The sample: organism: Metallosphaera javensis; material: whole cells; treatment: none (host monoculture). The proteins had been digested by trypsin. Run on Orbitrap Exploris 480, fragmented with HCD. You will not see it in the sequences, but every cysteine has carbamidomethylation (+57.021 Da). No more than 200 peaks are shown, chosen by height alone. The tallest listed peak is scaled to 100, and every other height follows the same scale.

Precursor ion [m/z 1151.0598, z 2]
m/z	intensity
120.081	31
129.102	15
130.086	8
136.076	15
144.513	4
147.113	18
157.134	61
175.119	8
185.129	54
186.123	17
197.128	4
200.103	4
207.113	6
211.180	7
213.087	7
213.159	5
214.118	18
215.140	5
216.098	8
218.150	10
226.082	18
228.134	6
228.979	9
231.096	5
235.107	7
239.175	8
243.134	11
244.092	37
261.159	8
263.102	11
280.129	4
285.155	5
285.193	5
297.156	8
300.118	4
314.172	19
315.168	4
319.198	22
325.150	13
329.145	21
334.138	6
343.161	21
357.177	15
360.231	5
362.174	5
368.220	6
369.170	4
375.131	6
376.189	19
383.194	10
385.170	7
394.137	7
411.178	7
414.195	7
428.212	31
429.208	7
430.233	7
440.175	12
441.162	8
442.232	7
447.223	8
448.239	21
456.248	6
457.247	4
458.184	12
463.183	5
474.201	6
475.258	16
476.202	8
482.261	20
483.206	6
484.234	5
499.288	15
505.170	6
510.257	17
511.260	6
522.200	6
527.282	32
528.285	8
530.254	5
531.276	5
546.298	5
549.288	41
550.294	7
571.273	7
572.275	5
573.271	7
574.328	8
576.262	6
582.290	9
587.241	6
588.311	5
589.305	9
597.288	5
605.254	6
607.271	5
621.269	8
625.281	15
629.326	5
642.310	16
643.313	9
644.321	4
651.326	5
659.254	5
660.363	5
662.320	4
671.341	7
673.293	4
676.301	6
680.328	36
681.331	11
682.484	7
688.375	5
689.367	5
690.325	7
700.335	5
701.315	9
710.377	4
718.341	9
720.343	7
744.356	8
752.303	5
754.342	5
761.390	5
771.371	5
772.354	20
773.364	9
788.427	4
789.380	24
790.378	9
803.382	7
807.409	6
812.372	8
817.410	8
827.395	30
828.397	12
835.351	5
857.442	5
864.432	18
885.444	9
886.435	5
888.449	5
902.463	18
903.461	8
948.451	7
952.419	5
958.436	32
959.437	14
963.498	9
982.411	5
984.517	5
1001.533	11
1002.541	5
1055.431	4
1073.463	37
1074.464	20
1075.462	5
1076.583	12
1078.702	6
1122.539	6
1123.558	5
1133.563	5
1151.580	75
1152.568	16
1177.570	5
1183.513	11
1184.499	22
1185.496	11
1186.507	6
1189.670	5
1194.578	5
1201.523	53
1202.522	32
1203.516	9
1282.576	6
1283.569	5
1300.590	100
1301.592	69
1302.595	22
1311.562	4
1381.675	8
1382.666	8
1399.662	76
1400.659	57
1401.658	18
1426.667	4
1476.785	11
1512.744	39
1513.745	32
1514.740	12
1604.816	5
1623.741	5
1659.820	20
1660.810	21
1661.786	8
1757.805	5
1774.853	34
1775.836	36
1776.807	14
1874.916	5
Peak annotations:
147.113,y1
218.150,y2
319.198,y3
448.239,y4
549.288,y5
680.328,y6
827.395,y7
958.436,y8
1073.463,y9
1201.523,y10
1300.590,y11
1399.662,y12
700.335,y12²⁺
1512.744,y13
1659.820,y14
1774.853,y15
185.129,b2
314.172,b3
428.212,b4
527.282,b5
642.310,b6
789.380,b7
902.463,b8
1001.533,b9
129.102,y1-H2O
130.086,y1-NH3
430.233,y4-H2O
531.276,y5-H2O
662.320,y6-H2O
1183.513,y10-H2O
1184.499,y10-NH3
1282.576,y11-H2O
1757.805,y15-NH3
510.257,b5-NH3
625.281,b6-NH3
771.371,b7-H2O
772.354,b7-NH3
885.444,b8-NH3
157.134,a2
499.288,a5
186.123,internal-NV-CO
213.087,internal-TE-H2O
213.159,internal-LV
214.118,internal-NV
215.140,internal-LE-CO
216.098,internal-EN-CO
226.082,internal-EN-H2O
228.134,internal-VQ
231.096,internal-TE
235.107,internal-DF-CO
243.134,internal-LE
244.092,internal-EN
261.159,internal-FL
263.102,internal-DF
325.150,internal-ENV-H2O
329.145,internal-NVD
343.161,internal-ENV
357.177,internal-LEN
360.231,internal-FLV
375.131,internal-QDM
376.189,internal-DFL
456.248,internal-LENV
463.183,internal-MTET
474.201,internal-VQDM
475.258,internal-VDFL
522.200,internal-QDMF
120.081,imm. F
511.260,b5-NH3+i
528.285,b5+i
550.294,y5+i
643.313,b6+i
681.331,y6+i
773.364,b7-NH3+i
790.378,b7+i
828.397,y7+i
903.461,b8+i
959.437,y8+i
1002.541,b9+i
1074.464,y9+i
1075.462,y9+2i
1185.496,y10-NH3+i
1186.507,y10-NH3+2i
1202.522,y10+i
1203.516,y10+2i
1283.569,y11-H2O+i
1301.592,y11+i
1302.595,y11+2i
1400.659,y12+i
1401.658,y12+2i
1513.745,y13+i
1514.740,y13+2i
1660.810,y14+i
Matches:
- ALENVDFLVVQDMFMTETAK - 0.99
Mods: none
Chemical formula: C102H161N23O33S2
Calculated mass: 2300.1069 Da
Error: -0.8 ppm
Share of listed intensity explained: 68%
Bonds covered: 18 of 19
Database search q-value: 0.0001
Precursor neutral mass: 2300.105 Da
Likely co-fragmented peptide: AGAIETTFKEETETDLIGEQTILVGGVMELMK/3 at m/z 1151.92, with b3 200.103, b5 442.232, b7 644.321, y7 807.409, y8 864.432, y9 963.498, y10 1076.583, b11 1177.570, y11 1189.670, b15 1623.741